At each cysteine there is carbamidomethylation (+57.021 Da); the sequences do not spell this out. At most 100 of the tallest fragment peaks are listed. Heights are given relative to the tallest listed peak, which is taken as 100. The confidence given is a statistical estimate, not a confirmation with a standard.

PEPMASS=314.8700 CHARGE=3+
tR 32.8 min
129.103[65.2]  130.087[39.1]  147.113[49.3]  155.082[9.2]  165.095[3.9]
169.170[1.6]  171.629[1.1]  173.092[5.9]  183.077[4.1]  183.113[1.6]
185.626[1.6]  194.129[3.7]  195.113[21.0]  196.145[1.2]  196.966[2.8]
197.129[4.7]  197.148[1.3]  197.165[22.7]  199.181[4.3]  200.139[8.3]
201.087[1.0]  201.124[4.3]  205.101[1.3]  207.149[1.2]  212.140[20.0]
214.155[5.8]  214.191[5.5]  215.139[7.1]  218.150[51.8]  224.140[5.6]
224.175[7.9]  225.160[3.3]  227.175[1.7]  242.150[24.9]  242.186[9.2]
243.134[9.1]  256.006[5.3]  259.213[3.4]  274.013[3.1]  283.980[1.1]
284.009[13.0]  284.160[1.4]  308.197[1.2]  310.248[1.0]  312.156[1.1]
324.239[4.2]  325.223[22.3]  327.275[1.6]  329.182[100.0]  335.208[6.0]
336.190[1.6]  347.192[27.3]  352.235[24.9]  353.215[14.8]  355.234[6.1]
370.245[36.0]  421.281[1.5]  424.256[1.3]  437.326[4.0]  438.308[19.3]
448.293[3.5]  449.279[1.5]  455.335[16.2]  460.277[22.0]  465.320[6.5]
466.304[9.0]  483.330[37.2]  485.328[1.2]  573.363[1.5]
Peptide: KIQLLEAK
Confidence in the match: 90%
PTMs: none | Molecular formula: C43H79N11O12 | Calculated mass: 941.5910 Da | Explained intensity: 76% | Bonds covered: 6 of 7 | Protein: Protein polybromo-1 (PBRM1, Q86U86) | Residues: 1308-1315 | Taxon: Homo sapiens | Measured neutral mass: 941.588 Da | Stretches of unproven order: K1-I2
Marked peaks: 147.113 is y1+; 218.150 is y2+; 347.192 is y3+; 460.277 is y4+; 573.363 is y5+; 242.186 is b2+; 370.245 is b3+; 185.626 is b3++; 483.330 is b4+; 129.103 is y1-H2O+; 130.087 is y1-NH3+; 200.139 is y2-H2O+; 201.124 is y2-NH3+; 329.182 is y3-H2O+; 165.095 is y3-H2O++; 224.175 is b2-H2O+; 225.160 is b2-NH3+; 352.235 is b3-H2O+; 353.215 is b3-NH3+; 465.320 is b4-H2O+; 466.304 is b4-NH3+; 214.191 is a2+; 455.335 is a4+; 173.092 is internal-EA-CO; 183.077 is internal-EA-H2O; 199.181 is internal-LL-CO; 201.087 is internal-EA; 214.155 is internal-IQ-CO; 215.139 is internal-LE-CO; 227.175 is internal-LL; 242.150 is internal-IQ; 243.134 is internal-LE; 355.234 is internal-IQL

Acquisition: Sample organism: Homo sapiens. Digestion enzyme: trypsin. Peptides were fragmented with HCD.